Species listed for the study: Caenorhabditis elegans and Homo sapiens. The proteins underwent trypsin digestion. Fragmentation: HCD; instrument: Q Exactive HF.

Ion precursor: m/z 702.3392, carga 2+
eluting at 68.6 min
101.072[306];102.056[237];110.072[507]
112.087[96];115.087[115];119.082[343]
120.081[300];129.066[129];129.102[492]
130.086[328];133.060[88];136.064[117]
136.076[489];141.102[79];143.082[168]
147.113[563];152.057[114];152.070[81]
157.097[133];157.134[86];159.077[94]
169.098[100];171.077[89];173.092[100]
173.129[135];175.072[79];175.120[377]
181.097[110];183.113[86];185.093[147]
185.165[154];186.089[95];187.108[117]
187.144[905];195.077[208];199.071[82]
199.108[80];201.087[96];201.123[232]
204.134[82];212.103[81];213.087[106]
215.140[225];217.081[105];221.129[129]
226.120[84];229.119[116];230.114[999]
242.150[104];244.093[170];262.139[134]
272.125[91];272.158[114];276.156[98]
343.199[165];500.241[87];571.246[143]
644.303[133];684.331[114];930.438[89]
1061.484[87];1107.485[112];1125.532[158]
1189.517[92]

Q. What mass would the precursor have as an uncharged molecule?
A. M = (m/z − 1.00728) × 2 = 1402.664 Da.

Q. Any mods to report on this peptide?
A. Yes, it bears oxidation on M7.

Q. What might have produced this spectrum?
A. TIGAMVM[Oxidation]IHGDDK (probable)

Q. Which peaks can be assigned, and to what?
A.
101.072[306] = unassigned;102.056[237] = unassigned;110.072[507] = imm(H)
112.087[96] = unassigned;115.087[115] = unassigned;119.082[343] = unassigned
120.081[300] = unassigned;129.066[129] = unassigned;129.102[492] = y1-H2O
130.086[328] = y1-NH3;133.060[88] = unassigned;136.064[117] = unassigned
136.076[489] = unassigned;141.102[79] = unassigned;143.082[168] = unassigned
147.113[563] = y1;152.057[114] = unassigned;152.070[81] = unassigned
157.097[133] = unassigned;157.134[86] = unassigned;159.077[94] = unassigned
169.098[100] = unassigned;171.077[89] = unassigned;173.092[100] = unassigned
173.129[135] = unassigned;175.072[79] = unassigned;175.120[377] = unassigned
181.097[110] = unassigned;183.113[86] = unassigned;185.093[147] = unassigned
185.165[154] = unassigned;186.089[95] = unassigned;187.108[117] = unassigned
187.144[905] = a2;195.077[208] = unassigned;199.071[82] = unassigned
199.108[80] = unassigned;201.087[96] = unassigned;201.123[232] = unassigned
204.134[82] = unassigned;212.103[81] = unassigned;213.087[106] = unassigned
215.140[225] = b2;217.081[105] = unassigned;221.129[129] = unassigned
226.120[84] = unassigned;229.119[116] = unassigned;230.114[999] = unassigned
242.150[104] = internal IGA;244.093[170] = unassigned;262.139[134] = y2
272.125[91] = unassigned;272.158[114] = b3;276.156[98] = unassigned
343.199[165] = b4;500.241[87] = unassigned;571.246[143] = y5
644.303[133] = unassigned;684.331[114] = y6;930.438[89] = y8
1061.484[87] = y9;1107.485[112] = unassigned;1125.532[158] = y11-CH4SO
1189.517[92] = y11

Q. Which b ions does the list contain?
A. b2, b3 and b4.

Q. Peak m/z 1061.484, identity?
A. Ion: y9. m/z: 1061.484. Corresponds to the last 9 residues (MVMIHGDDK), charge 1+.